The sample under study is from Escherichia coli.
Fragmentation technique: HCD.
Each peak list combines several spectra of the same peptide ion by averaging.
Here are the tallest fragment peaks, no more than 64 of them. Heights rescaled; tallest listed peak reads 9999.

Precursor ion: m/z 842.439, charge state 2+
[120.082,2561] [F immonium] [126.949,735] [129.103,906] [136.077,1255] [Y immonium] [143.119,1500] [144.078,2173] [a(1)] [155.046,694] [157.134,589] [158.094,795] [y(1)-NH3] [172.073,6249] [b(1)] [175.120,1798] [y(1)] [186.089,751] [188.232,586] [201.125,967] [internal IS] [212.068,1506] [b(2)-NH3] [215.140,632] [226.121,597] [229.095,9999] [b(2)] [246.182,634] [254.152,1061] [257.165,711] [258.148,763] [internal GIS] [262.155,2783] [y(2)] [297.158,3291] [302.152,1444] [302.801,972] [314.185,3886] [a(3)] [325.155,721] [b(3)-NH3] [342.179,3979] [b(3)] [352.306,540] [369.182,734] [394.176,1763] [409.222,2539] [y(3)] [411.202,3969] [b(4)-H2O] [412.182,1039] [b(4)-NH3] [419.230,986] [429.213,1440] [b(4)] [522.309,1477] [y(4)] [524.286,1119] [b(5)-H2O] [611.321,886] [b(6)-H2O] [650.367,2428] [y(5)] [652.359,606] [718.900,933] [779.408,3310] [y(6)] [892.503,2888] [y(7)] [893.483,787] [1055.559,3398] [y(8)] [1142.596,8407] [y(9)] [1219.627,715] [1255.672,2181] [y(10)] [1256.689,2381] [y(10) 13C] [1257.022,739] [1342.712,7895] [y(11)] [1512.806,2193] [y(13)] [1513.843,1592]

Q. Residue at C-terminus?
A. That is arginine (R).

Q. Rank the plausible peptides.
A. [Carbamyl]-QGISLSYLEQLFSR (99%)